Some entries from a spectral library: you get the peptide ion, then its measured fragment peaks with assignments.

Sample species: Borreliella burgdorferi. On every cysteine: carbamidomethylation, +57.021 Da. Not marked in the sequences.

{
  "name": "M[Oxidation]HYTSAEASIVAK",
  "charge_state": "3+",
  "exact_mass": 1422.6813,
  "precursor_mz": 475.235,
  "peaks": [[101.0710,4],[102.0550,20,"imm(E)"],[110.0713,17,"imm(H)"],[118.0652,4],[120.0444,4],[120.0809,5],[129.1023,100,"y1-H2O"],[130.0863,28,"y1-NH3"],[136.0757,38,"imm(Y)"],[143.1180,9],[146.0601,10],[147.1129,47,"y1"],[159.0766,5],[171.0763,6],[173.0922,4],[173.1286,10],[174.0550,39],[175.1189,8],[185.0922,4],[185.1648,4],[187.1442,44],[188.1026,4],[191.0819,5],[197.1287,4],[199.1807,9],[200.1400,4,"y2-H2O"],[201.0872,6],[201.1235,9,"y2-NH3"],[202.0499,52],[215.1395,8],[216.0982,5],[218.1501,25,"y2"],[221.1034,4,"b2-CH4SO"],[226.1188,5],[226.1551,20],[228.1714,4],[240.1346,4],[242.1861,4],[246.1814,17],[254.1502,7,"internal ASI-H2O"],[258.1453,5],[260.1967,7],[272.1608,5,"internal ASI"],[285.1021,15,"b2"],[288.0986,4],[300.1938,3,"y3-NH3"],[300.6163,4],[317.2186,21,"y3"],[339.2395,7],[360.1989,6],[365.1834,3],[371.2295,10,"internal ASIV"],[379.1618,4],[383.1933,6],[384.1667,6,"b3-CH4SO"],[430.3031,5,"y4"],[444.2651,3],[444.7650,5],[448.1659,14,"b3"],[459.2562,10],[482.2621,4],[492.7908,31],[493.2924,32],[498.7613,4],[507.7680,7],[516.2777,8],[517.3361,20,"y5"],[528.2682,7],[531.2027,6,"b4-H2O"],[545.2941,17],[546.7960,4],[549.2141,9,"b4"],[550.2972,4],[564.3132,4],[569.2969,4],[569.7979,5],[573.3232,4],[588.3170,4],[588.3722,27,"y6"],[599.3774,6],[600.2249,9],[618.2352,16,"b5-H2O"],[636.2449,6,"b5"],[645.3945,4],[646.3427,18],[689.2737,10,"b6-H2O"],[699.4036,8,"y7-H2O"],[707.2845,11,"b6"],[717.4148,14,"y7"],[739.4013,5],[759.4263,33],[767.3199,4],[816.4578,7],[836.3289,8,"b7"],[867.4347,5],[885.4520,5],[887.5212,7],[902.4583,4],[903.4626,4],[1015.5397,4]]
}
ID confidence: 0.99

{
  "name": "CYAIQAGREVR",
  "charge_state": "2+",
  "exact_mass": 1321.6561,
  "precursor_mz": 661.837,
  "peaks": [[101.0715,4,"imm(Q)"],[112.0871,6,"imm(R-NH3)"],[129.1024,35],[133.0432,11,"a1"],[136.0760,9,"imm(Y)"],[143.1180,10],[147.1130,6],[157.1340,5],[158.0927,4,"y1-NH3"],[171.0765,4],[175.1191,56,"y1"],[187.1443,17],[205.0973,8],[215.1394,6],[216.1346,11],[232.1408,4],[233.0926,8],[235.1086,4,"internal YA"],[242.1503,3,"internal IQ"],[251.0857,5],[257.1611,3,"y2-NH3"],[274.1878,74,"y2"],[275.2083,5],[279.0801,10],[296.1068,99,"a2"],[303.1773,3],[304.1623,7],[324.1018,53,"b2"],[331.1620,3],[361.1361,5],[362.2405,12],[376.0152,4],[391.2121,6],[395.1390,100,"b3"],[403.2306,6,"y3"],[404.0114,5],[464.7700,4,"y8++"],[471.2210,4],[477.2681,7],[493.7065,5],[500.2892,8,"y9++"],[502.7136,4],[508.2220,11,"b4"],[525.7486,3],[548.3052,8],[556.3185,4],[559.3320,3,"y4"],[581.8215,4,"y10++"],[599.3270,22,"y5-NH3"],[616.3380,6],[619.3196,17],[627.3583,5],[635.3364,36],[639.8428,3],[641.3318,5],[645.3015,15],[645.3656,4],[646.2697,3],[652.8302,12,"precursor-H2O++"],[653.3260,26,"precursor-NH3++"],[659.3477,4],[670.3639,35,"y6-NH3"],[687.3905,8,"y6"],[715.2905,4],[733.3020,5],[738.3929,3],[748.4212,16],[755.4157,8],[772.4301,4],[773.4274,6],[780.4156,5],[781.3978,12],[798.4227,56,"y7-NH3"],[815.4478,15,"y7"],[816.3363,3],[831.4627,3],[834.3497,7],[843.4709,5],[849.4676,35],[868.5034,5],[869.4942,6],[886.5167,4],[903.3681,4],[911.5059,32,"y8-NH3"],[920.4402,13,"b8"],[928.5328,9,"y8"],[939.5366,5],[962.5502,7],[965.5211,5],[982.5430,49,"y9-NH3"],[986.4050,4],[999.5698,9,"y9"],[1021.4872,35,"a9"],[1032.4642,3,"b9-NH3"],[1049.4828,51,"b9"],[1064.5923,3],[1120.5568,21,"a10"],[1145.6038,7,"y10-NH3"],[1148.5496,12,"b10"],[1166.5637,13]]
}
ID confidence: 0.99

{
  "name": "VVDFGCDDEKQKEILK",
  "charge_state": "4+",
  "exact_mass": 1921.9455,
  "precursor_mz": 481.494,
  "peaks": [[120.0811,28,"imm(F)"],[129.1026,24,"y1-H2O"],[130.0866,12,"y1-NH3"],[133.0433,3,"imm(C(cam))"],[147.1132,22,"y1"],[169.0976,3],[171.1133,3],[171.1496,50,"a2"],[175.0871,6],[187.1082,6,"internal VD-CO"],[199.1447,13,"b2"],[201.0334,2],[202.0829,2],[215.1032,8,"internal VD"],[217.0825,3],[217.0977,4],[218.0600,5,"internal GC"],[235.1084,82,"internal DF-CO"],[240.1349,11,"internal EK-H2O"],[242.1870,3,"y2-H2O"],[258.1457,3,"internal EK"],[260.1976,16,"y2"],[263.1035,10,"internal DF"],[276.1562,4],[306.6724,13],[314.1721,5,"b3"],[315.1678,3],[320.1253,3,"internal DFG"],[333.0876,2,"internal GCD"],[357.1964,11],[363.2146,6],[369.1780,3],[373.2821,7,"y3"],[386.7512,4],[389.2406,3],[413.7391,4],[443.7908,2,"y7++"],[448.1149,2,"internal GCDD"],[448.2469,8],[474.3049,2],[475.3083,3],[479.7836,5],[484.3147,2,"y4-H2O"],[499.3076,4,"y8-H2O++"],[502.3256,6,"y4"],[503.2843,4],[508.3124,4,"y8++"],[537.2670,5,"y13+++"],[537.2992,6],[545.7299,3],[558.8181,3],[565.8265,6,"y9++"],[587.8211,10],[588.3469,3],[589.3510,7],[590.3161,33],[602.2720,5],[612.3368,4],[614.3342,3,"y10-H2O++"],[614.8315,4,"y10-NH3++"],[623.3398,14,"y10++"],[628.2949,3],[630.4200,5,"y5"],[640.3326,3],[644.8161,3],[658.8137,5],[671.8667,11],[694.8456,2,"y11-NH3++"],[702.4352,5],[703.3521,10,"y11++"],[703.4016,15],[713.3845,3],[716.4115,3],[722.8616,8,"y12-H2O++"],[723.3609,8,"y12-H2O++ isotope"],[731.8659,100,"y12++"],[740.4683,4,"y6-H2O"],[741.3797,13],[741.4578,3,"y6-NH3"],[758.4793,8,"y6"],[772.4948,2],[805.4002,24,"y13++"],[810.3929,3],[833.3114,3],[853.9078,4,"y14-H2O++"],[862.9139,21,"y14++"],[873.5059,3],[886.5737,7,"y7"],[961.4073,2],[984.5375,3],[986.4802,3],[988.5311,5],[1015.6170,5,"y8"],[1072.4381,3],[1090.4493,5],[1099.5648,5],[1130.6439,4,"y9"],[1203.5322,10],[1245.6696,7,"y10"],[1316.6157,7]]
}
ID confidence: 0.99